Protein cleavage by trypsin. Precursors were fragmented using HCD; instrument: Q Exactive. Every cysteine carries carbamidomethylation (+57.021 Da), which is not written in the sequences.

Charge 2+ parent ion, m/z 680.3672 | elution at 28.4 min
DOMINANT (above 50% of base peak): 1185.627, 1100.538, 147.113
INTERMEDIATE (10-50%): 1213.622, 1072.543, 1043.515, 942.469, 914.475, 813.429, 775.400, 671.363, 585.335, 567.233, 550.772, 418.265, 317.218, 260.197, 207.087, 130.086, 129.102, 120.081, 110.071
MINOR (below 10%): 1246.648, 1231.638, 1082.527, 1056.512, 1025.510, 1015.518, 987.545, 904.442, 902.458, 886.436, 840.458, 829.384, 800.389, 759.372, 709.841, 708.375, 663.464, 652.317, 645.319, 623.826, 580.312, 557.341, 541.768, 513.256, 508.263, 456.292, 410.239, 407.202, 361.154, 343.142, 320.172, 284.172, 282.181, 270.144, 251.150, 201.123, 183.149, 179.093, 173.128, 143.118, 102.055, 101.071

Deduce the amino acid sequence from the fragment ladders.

The precursor at m/z 680.3672, charge 2+, has a neutral mass of 1358.720 Da.

y ladder from the C-terminus, baseline water + proton = 19.018:
y1 147.113: +128.095 = K
y2 260.197: +113.084 = L/I
y3 317.218: +57.021 = G
y4 418.265: +101.047 = T
y 775.400: +357.135 = a gap (residues unknown)
y 904.442: +129.042 = E
y 1246.648: +342.206 = a gap (residues unknown)
Whole peptide (MH+) minus the last y ion: 113.08 = L/I

The b ions, taken from the N-terminus, build up from a proton (1.007):
b2 201.123: +200.116 = a gap (could be L/I + S, or T + V, in either order)
b4 456.292: +255.169 = a gap (could be R + V, in either order)
b5 585.335: +129.043 = E
b7 813.429: +228.094 = a gap (could be D + L/I, or E + V, or M + P, or N + N, in either order)
b8 942.469: +129.040 = possibly E
b9 1043.515: +101.046 = T
b10 1100.538: +57.023 = G
b11 1213.622: +113.084 = L/I
Step from the last b ion to MH+ less water: 128.09 = K

Given the precursor mass, the b ion at 201.123 and the y ion at 1246.648 break bonds that are 87.04 apart: S

Putting the steps together: LS[255.169 Da]E[228.094 Da][129.040 Da]TGLK. This is not a full sequence. L is written for L/I.

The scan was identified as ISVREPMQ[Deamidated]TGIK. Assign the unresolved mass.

VR weighs 255.170, for the gap of 255.169.
PM weighs 228.093, for the gap of 228.094.
Q[Deamidated] weighs 129.043, for the gap of 129.040.
The peptide's calculated mass is 1358.723 Da.

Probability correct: 99%
What each peak is:
y1+ +K	147.11
y2+ +I	260.20
y3+ +G	317.22
y4+ +T	418.27
y7+ +PMQ[Deamidated]	775.40
y8+ +E	904.44
y10++ +VR	580.31
y11+ +S	1246.65
y11++	623.83
b2+ +IS	201.12
b4+ +VR	456.29
b5+ +E	585.34
b7+ +PM	813.43
b8+ +Q[Deamidated]	942.47
b9+ +T	1043.52
b10+ +G	1100.54
b10++	550.77
b11+ +I	1213.62
y1-H2O+	129.10
y1-NH3+	130.09
y8-H2O+	886.44
b3-H2O+	282.18
b9-H2O+	1025.51
b9-H2O++	513.26
b10-H2O+	1082.53
b10-H2O++	541.77
a2+	173.13
a5+	557.34
a8+	914.48
a9+	1015.52
a10+	1072.54
a11+	1185.63
prec-H2O++	671.36
immonium E	102.06